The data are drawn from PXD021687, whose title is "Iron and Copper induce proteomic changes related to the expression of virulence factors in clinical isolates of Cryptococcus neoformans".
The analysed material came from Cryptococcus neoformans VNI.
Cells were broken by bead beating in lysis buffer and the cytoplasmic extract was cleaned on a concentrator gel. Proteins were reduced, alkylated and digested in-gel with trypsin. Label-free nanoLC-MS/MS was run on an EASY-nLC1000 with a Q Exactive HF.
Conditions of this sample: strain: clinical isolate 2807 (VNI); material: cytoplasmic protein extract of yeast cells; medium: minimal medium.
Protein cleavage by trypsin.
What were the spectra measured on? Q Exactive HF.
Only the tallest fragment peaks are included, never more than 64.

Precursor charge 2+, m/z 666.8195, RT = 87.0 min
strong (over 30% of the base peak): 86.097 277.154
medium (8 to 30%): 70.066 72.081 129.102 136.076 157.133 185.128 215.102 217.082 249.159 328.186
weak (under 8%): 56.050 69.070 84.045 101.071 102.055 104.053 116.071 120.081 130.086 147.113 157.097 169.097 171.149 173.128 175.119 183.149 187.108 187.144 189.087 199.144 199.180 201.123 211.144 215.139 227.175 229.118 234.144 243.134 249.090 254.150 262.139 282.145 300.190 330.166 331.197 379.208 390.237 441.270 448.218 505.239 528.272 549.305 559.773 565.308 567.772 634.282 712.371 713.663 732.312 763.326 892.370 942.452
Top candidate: VDILEEEGWDK
Conf.: very strong, 99%
Runners-up: none in contention
Modified residues: none; Monoisotopic mass: 1331.6245 Da; Precursor error: -0.0 ppm; Intensity explained: 57%; Bond coverage: 9 of 10; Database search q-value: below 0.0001; Protein's organism: Cryptococcus neoformans; Precursor neutral mass: 1331.624 Da
Ion assignments:
mz,ion
72.081,V immonium
84.045,E-H2O immonium
86.097,L/I immonium
102.055,E immonium
129.102,y1-H2O
130.086,y1-NH3
147.113,y1
187.108,a2
199.180,int(IL-CO)
201.123,int(DI-CO)
215.102,b2
215.139,int(LE-CO)
227.175,int(IL)
229.118,int(DI)
243.134,int(LE)
262.139,y2
300.190,a3
328.186,b3
441.270,b4
448.218,y3
505.239,y4
559.773,y9²⁺
634.282,y5
763.326,y6
892.370,y7